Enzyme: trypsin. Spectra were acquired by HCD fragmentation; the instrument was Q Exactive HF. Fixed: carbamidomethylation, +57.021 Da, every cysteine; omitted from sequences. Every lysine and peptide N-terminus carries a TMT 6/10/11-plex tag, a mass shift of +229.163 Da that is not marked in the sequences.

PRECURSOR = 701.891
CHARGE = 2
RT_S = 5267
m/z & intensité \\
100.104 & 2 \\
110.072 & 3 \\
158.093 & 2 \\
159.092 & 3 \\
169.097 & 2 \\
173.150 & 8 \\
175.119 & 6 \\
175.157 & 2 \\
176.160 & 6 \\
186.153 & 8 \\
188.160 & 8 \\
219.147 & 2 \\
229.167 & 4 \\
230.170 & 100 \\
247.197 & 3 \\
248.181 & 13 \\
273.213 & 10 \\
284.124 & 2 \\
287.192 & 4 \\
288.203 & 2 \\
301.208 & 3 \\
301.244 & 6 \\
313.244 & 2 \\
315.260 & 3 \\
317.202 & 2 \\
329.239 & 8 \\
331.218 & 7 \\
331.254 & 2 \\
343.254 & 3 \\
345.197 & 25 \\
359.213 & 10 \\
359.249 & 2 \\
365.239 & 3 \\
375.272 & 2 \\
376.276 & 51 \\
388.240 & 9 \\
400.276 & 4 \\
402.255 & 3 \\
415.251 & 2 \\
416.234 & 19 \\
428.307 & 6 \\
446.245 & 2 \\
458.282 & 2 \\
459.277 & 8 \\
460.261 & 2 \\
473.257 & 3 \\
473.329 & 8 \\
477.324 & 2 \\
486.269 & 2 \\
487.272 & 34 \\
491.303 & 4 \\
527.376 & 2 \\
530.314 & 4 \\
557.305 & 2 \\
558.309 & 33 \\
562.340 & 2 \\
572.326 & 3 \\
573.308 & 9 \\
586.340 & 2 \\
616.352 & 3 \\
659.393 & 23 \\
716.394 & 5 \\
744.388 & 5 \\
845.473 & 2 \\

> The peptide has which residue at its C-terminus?
Lysine [K].

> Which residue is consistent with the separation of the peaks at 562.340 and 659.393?
With a residue mass of 97.053, proline (P) matches the gap of 97.053.

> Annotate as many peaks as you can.
ion	m/z
y1 +K	376.276
y2 +D	491.303
y3 +A	562.340
y4 +P	659.393
y5 +W	845.473
b1 +D	345.197
b2 +A	416.234
b3 +A	487.272
b4 +A	558.309
b5 +W	744.388
y1-NH3	359.249
a1	317.202
a2	388.240
a3	459.277
a4	530.314
a5	716.394
int(PA)	169.097
int(PAD)	284.124
W immonium	159.092
intact tag	230.170

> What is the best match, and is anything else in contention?
* DAAAWPADK (near certain)

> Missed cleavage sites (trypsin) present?
No.

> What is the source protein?
Alanine--tRNA ligase (EHUX00137_LOCUS12508, A0A7S3W974), residues 76 to 84; number of other genes with the same peptide: 2.

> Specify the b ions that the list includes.
b1, b2, b3, b4 and b5.